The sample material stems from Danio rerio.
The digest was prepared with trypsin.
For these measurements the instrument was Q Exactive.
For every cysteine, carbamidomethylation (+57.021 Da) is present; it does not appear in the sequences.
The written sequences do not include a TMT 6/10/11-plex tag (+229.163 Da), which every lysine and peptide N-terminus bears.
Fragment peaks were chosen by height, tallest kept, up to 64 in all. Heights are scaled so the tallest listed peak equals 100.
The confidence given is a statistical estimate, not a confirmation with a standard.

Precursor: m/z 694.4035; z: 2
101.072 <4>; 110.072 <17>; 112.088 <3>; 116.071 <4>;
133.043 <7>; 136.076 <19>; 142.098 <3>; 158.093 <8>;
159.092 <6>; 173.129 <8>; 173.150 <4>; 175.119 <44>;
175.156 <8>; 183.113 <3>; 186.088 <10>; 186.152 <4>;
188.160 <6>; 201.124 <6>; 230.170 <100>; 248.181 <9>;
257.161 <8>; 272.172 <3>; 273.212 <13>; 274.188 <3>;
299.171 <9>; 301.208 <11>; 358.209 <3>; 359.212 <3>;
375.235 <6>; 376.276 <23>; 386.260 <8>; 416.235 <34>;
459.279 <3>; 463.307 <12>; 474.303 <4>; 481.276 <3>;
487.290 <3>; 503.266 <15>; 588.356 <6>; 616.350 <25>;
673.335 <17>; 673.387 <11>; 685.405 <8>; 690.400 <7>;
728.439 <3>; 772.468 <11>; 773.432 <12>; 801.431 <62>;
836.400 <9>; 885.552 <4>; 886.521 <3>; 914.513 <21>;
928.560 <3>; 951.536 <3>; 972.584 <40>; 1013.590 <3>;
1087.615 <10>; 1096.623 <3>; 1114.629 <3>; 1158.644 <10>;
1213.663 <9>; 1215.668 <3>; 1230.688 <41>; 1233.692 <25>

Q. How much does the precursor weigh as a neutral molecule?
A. 1386.792 Da = 2 × (m/z − 1.00728).

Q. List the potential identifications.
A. ADSIGQLVTVR, probability 99%

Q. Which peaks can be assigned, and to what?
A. 175.12 y1, 274.19 y2, 375.24 y3, 474.30 y4, 772.47 y7, 885.55 y8, 972.58 y9, 1087.62 y10, 301.21 b1, 416.24 b2, 503.27 b3, 616.35 b4, 801.43 b6, 914.51 b7, 1013.59 b8, 1114.63 b9, 158.09 y1-NH3, 257.16 y2-NH3, 358.21 y3-NH3, 1096.62 b9-H2O, 273.21 a1, 588.36 a4, 773.43 a6, 886.52 a7, 685.41 precursor-H2O++, 173.13 SI-CO internal, 183.11 SI-H2O internal, 186.09 GQ internal, 201.12 SI internal, 299.17 IGQ internal, 101.07 imm(Q), 112.09 imm(R-NH3), 230.17 cleaved tag

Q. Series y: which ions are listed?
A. y1, y2, y3, y4, y7, y8, y9 and y10.

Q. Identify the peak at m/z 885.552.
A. The ion at m/z 885.552 is y8, corresponding to the last 8 residues (IGQLVTVR), charge 1+.

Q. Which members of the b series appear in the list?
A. b1, b2, b3, b4, b6, b7, b8 and b9.

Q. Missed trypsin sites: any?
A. Zero missed sites.